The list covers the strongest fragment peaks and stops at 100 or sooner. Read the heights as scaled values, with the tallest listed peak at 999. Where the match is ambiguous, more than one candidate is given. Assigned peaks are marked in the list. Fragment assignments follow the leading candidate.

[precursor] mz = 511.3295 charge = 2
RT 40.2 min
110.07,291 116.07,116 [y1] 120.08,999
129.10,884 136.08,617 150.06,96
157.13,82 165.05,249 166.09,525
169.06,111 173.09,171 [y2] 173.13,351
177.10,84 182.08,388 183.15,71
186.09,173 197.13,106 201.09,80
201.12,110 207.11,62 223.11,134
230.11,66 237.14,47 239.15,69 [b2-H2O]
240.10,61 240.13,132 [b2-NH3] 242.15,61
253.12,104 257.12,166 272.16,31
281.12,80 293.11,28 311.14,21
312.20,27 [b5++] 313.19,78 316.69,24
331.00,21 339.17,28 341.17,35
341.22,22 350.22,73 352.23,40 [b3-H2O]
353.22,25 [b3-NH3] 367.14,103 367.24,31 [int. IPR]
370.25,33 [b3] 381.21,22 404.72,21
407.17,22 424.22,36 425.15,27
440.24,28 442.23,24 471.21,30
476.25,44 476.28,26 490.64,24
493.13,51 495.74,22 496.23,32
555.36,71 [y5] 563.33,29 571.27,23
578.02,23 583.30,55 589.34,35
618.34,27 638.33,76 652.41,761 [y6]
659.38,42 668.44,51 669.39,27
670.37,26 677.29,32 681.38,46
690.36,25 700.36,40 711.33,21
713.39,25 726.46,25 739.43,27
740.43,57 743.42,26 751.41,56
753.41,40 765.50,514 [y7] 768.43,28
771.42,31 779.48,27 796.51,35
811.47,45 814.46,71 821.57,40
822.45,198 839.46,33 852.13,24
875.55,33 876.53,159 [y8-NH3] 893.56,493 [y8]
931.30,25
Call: KQIPRILGP, high
Modifications: none; Calculated monoisotopic mass: 1020.6444 Da; Error: +0.0 ppm; Explained intensity: 24%; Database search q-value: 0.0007; From protein: Large ribosomal subunit protein uL1 (RPL10A, P62906); Observed mass: 1020.644 Da; Residues whose order the peaks leave open: none

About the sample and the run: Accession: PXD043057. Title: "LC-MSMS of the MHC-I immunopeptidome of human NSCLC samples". Sample source (organism): Homo sapiens. Sample details: material: lung tumor tissue; clinical group: non-small cell lung carcinoma; extract: MHC class I immunoprecipitation (W6/32), eluted peptides. The peptides were analyzed without enzymatic digestion. Measurements were performed with orbitrap as the instrument.